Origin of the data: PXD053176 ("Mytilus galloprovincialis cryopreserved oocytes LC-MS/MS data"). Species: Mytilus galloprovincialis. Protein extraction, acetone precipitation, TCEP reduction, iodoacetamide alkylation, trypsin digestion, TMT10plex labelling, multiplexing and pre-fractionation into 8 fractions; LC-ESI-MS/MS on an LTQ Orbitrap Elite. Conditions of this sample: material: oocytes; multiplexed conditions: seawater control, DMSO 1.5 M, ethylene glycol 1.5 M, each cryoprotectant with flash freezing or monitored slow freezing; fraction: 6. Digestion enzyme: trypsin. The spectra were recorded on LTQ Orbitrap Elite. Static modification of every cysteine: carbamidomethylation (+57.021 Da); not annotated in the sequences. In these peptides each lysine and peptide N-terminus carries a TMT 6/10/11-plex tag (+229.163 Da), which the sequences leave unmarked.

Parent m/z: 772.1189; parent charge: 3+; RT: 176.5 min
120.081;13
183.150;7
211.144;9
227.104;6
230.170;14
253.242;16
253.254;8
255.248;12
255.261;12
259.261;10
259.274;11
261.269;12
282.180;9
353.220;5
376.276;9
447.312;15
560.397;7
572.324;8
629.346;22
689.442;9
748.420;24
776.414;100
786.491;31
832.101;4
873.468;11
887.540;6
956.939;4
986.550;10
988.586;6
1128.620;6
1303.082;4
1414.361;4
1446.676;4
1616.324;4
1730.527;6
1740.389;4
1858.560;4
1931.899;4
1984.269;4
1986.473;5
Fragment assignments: 376.276 (y1 +K), 447.312 (y2 +A), 560.397 (y3 +I), 689.442 (y4 +E), 786.491 (y5 +P), 887.540 (y6 +T), 988.586 (y7 +T), 572.324 (b4), 629.346 (b5 +G), 776.414 (b6 +F), 873.468 (b7 +P), 986.550 (b8 +L), 1128.620 (b10 +AA), 748.420 (a6), 183.150 (int(PL-CO)), 211.144 (int(PL)), 227.104 (int(PE)), 282.180 (int(PLA)), 353.220 (int(PLAA)), 120.081 (imm F), 230.170 (intact tag)
Top candidate: GIGN(deam)GFPLAAVVTTPEIAK
ID confidence: 95%
Also possible: none found
Modified residues: deamidation on N4; Calculated monoisotopic mass: 2313.3350 Da; Precursor mass error: -0.0 ppm; Matched intensity: 72%; Protein: Alanine--glyoxylate aminotransferase 2, mitochondrial (MGAL_10B072863, A0A8B6E375); Residues: 112-130; Taxon: Mytilus galloprovincialis; Neutral mass: 2313.335 Da; Residues the ladder does not order: G1-N4